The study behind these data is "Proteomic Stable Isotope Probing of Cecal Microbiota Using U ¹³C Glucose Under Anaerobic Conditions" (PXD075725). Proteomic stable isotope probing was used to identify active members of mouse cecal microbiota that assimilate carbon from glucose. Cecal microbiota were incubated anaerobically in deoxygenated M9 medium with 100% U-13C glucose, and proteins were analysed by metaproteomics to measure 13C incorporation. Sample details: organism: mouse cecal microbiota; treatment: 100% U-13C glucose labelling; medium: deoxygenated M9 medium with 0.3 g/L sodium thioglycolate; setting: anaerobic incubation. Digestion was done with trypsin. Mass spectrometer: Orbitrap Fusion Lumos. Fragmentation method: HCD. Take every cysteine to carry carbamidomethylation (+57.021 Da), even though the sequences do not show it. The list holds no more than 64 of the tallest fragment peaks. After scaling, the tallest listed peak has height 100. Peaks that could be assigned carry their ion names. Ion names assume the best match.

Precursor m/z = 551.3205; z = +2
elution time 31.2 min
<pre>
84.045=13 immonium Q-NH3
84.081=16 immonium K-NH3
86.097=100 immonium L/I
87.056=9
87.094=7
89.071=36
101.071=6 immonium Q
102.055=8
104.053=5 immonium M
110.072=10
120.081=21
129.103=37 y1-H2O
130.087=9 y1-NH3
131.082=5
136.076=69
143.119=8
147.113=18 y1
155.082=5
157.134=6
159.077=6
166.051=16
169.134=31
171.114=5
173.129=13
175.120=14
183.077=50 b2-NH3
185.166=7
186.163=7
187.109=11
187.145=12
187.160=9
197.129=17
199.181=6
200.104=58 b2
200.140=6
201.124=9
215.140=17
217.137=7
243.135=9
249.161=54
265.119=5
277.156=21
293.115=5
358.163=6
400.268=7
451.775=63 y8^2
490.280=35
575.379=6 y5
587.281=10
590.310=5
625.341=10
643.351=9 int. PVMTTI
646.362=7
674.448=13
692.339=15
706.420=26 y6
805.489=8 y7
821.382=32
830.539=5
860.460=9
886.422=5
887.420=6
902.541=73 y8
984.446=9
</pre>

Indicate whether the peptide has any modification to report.
Negative.

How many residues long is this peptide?
Number of residues: 10.

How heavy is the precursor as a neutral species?
By the relation M = (m/z − 1.00728) × 2, M is 1100.626 Da.

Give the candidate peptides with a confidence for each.
AQPVMTTIIK [high, 99%]